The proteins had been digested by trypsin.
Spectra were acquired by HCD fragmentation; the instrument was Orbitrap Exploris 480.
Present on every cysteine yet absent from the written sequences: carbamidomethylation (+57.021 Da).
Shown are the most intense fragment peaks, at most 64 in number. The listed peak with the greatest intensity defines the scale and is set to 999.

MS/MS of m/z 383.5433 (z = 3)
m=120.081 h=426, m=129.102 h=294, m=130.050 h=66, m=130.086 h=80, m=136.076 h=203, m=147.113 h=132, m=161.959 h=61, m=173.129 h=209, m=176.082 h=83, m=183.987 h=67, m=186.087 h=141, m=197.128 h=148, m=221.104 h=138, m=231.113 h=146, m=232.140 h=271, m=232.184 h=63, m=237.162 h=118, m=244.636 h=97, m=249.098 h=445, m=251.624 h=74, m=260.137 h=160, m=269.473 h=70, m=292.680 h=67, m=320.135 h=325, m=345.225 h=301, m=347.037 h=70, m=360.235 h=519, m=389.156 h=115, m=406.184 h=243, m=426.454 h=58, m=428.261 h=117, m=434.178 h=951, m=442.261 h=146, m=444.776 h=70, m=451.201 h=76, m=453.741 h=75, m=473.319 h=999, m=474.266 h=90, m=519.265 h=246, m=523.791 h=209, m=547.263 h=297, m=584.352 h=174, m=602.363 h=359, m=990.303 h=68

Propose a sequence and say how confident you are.
#1 [-17.0265]-QHANIEIGRK: 0.99

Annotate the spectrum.
y_1 = 147.11, y_3 = 360.24, y_4 = 473.32, y_4 2+ = 237.16, y_5 = 602.36, b_2 = 249.10, b_3 = 320.14, b_4 = 434.18, b_5 = 547.26, y_1-H2O = 129.10, y_1-NH3 = 130.09, y_5-H2O = 584.35, y_5-H2O 2+ = 292.68, a_2 = 221.10, a_4 = 406.18, a_5 = 519.27, int AN = 186.09

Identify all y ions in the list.
y1, y3, y4 and y5.

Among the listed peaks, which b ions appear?
b2, b3, b4 and b5.